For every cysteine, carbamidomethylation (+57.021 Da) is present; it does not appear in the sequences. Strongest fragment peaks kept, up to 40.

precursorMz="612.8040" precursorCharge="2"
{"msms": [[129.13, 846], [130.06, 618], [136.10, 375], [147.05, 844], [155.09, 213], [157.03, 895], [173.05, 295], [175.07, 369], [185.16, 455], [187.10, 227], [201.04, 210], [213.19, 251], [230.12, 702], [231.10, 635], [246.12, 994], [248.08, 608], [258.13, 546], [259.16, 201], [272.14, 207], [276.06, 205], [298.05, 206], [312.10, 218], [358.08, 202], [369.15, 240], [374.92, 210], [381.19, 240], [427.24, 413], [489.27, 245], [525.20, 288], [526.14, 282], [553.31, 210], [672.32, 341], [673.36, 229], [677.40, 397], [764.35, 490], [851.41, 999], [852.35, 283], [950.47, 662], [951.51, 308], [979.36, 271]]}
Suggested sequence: ALACHPDVDVK [probable]
Mods: only the fixed ones | Elemental formula: C52H85N15O17S | Mass error: -2.8 ppm | Matched intensity: 31% | Bonds covered: 4 of 10 | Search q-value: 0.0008 | Observed mass: 1223.593 Da
Peak identities: {"y1-H2O": 129.13, "y1": 147.05, "a2": 157.03, "b2": 185.16, "y2": 246.12, "a5": 525.20, "b5": 553.31, "y6": 672.32, "b9": 979.36}

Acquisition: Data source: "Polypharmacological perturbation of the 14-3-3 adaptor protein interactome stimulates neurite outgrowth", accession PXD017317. Species sampled: Rattus norvegicus. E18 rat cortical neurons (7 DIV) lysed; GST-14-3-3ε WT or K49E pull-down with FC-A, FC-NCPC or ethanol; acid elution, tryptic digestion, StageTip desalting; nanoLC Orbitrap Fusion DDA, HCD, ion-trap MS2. Conditions of this sample: material: cortical neuron lysate; time: 7 days in vitro; extract: GST-14-3-3 epsilon pull-down. Peptides were generated by digestion with trypsin. Analysis was carried out on Orbitrap Fusion. Fragment masses are of low resolution, good to about 0.5 m/z.